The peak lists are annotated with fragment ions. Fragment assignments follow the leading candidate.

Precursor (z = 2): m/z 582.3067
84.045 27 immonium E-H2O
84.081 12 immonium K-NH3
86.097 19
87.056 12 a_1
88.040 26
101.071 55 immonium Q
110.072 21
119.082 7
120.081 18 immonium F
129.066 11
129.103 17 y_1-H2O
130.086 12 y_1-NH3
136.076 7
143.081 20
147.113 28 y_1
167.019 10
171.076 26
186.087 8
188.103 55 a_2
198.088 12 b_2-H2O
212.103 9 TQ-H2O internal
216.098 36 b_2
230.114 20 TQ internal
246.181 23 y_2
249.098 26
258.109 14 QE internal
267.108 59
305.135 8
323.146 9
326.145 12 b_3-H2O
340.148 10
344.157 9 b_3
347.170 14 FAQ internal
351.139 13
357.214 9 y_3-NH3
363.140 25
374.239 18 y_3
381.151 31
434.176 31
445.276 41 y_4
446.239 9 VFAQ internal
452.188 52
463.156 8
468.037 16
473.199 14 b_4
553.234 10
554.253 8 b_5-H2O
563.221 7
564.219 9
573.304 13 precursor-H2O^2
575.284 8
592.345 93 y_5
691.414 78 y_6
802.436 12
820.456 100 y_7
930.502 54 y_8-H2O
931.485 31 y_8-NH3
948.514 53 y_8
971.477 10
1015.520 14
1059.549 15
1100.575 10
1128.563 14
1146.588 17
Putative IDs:
1) NTQEVFAQVK (99%)
Modified residues: none | Formula: C51H82N14O17 | Monoisotopic mass: 1162.5982 Da | Mass error: +0.5 ppm | Matched intensity: 61% | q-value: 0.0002 | Precursor neutral mass: 1162.599 Da

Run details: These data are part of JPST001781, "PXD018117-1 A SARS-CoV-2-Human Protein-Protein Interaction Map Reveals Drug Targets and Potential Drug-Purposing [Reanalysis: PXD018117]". The peptides come from proteins digested with trypsin. The spectra were recorded on Q Exactive Plus.